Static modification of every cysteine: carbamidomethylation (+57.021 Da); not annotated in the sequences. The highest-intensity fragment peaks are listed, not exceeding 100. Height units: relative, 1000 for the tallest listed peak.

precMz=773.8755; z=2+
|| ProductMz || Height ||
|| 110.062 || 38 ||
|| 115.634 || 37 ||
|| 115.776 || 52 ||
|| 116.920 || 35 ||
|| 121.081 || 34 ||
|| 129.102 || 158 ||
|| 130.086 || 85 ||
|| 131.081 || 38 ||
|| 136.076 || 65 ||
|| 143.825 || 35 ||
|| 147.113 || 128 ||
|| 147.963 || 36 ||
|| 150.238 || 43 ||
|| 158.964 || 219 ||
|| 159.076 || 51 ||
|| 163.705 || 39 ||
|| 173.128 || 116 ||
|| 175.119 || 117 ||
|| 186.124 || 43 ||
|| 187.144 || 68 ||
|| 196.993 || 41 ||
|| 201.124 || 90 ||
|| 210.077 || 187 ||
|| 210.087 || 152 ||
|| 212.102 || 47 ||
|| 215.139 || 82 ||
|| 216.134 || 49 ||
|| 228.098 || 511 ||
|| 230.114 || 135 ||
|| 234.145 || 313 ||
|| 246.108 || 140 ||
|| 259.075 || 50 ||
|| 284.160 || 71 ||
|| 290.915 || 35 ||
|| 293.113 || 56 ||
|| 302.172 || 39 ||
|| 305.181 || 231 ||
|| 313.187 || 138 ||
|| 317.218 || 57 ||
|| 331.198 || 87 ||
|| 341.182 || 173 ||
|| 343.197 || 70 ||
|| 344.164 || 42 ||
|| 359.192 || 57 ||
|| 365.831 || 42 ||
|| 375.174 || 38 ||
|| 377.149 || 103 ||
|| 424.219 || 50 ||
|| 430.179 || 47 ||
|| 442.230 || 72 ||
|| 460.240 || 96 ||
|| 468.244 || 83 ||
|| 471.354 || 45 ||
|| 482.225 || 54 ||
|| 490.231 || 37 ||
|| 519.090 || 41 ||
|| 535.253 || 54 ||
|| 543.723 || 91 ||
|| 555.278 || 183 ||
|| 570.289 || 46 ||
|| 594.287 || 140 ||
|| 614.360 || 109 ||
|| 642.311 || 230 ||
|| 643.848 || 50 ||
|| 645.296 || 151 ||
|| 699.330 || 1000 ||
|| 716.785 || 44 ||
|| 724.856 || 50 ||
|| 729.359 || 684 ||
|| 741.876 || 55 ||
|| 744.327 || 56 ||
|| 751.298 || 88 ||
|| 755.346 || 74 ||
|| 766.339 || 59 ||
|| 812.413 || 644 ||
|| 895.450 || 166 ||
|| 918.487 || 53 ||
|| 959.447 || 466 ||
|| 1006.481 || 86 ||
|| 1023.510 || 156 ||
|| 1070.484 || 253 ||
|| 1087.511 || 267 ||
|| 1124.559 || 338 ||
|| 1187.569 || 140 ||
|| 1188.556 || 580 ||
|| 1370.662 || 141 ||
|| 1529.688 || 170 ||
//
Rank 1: ASSLTQM[Oxidation]IGSSYASK (0.99)
Error: +1.3 ppm | Explained intensity: 67% | Bonds covered: 13 of 14 | Taxon: Nitrososphaera viennensis | Residues the ladder does not order: A1-S2
Ions assigned: 147.113 is y1, 234.145 is y2, 305.181 is y3, 468.244 is y4, 555.278 is y5, 642.311 is y6, 699.330 is y7, 812.413 is y8, 959.447 is y9, 1087.511 is y10, 1188.556 is y11, 159.076 is b2, 246.108 is b3, 359.192 is b4, 460.240 is b5, 129.102 is y1-18, 130.086 is y1-17, 216.134 is y2-18, 895.450 is y9-64, 1023.510 is y10-64, 1070.484 is y10-17, 535.253 is y10-18^2+, 1124.559 is y11-64, 1370.662 is y13-18, 228.098 is b3-18, 341.182 is b4-18, 442.230 is b5-18, 570.289 is b6-18, 131.081 is a2, 331.198 is a4, 741.876 is precursor-64^2+, 173.128 is int. SL-28, 187.144 is int. LT-28, 201.124 is int. SL, 212.102 is int. TQ-18, 215.139 is int. LT, 230.114 is int. TQ, 284.160 is int. SLT-18, 302.172 is int. SLT, 343.197 is int. LTQ, 377.149 is int. TQM[Oxidation], 490.231 is int. LTQM[Oxidation], 136.076 is immonium Y

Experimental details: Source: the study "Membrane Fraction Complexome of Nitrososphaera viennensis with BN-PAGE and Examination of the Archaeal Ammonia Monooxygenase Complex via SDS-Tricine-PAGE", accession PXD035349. Organism(s): Nitrososphaera viennensis EN76. The sample: strain: EN76; material: membrane fraction; medium: freshwater medium with ammonium chloride and pyruvate; setting: continuous bioreactor culture; extract: n-dodecyl-beta-D-maltoside solubilised membrane proteins, gel bands. Protein cleavage by trypsin. Instrument | Q Exactive HF. The peak lists were processed by MaxQuant, which moves fragments of known charge to their 1+ m/z.